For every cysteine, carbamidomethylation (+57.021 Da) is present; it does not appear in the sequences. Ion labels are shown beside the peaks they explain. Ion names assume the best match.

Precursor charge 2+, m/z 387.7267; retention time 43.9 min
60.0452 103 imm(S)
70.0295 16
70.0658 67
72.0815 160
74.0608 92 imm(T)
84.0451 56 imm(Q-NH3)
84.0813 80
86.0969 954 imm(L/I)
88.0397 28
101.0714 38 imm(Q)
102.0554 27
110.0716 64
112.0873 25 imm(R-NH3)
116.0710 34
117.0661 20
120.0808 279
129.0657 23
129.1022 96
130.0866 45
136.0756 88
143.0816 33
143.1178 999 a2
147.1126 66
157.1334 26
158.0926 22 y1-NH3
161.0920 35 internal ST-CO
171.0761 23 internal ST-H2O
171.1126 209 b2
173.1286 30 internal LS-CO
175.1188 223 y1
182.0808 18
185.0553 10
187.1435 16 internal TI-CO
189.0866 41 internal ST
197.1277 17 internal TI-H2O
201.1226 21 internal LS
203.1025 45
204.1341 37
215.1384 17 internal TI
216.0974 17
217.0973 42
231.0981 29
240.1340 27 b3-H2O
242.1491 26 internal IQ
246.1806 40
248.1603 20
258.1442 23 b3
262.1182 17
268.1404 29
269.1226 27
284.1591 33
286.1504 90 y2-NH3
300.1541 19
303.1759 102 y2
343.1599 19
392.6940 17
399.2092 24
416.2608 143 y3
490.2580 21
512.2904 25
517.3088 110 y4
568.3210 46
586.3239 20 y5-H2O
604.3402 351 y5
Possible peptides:
#1 GLSTIQR (prob. 95%)
Elemental formula: C32H59N11O11
Precursor mass error: -0.9 ppm
Matched intensity: 69%
Backbone bonds with an ion: 5 of 6
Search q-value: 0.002
Neutral mass: 773.439 Da
Order not fixed by the main ion series: G1-L2

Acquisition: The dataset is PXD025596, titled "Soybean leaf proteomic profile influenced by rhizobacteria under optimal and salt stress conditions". The sample was obtained from Glycine max. Conditions of this sample: material: leaf; setting: growth chamber, vermiculite; time: 28 days after planting. Proteins were subjected to digestion with trypsin. Recorded on Q Exactive HF.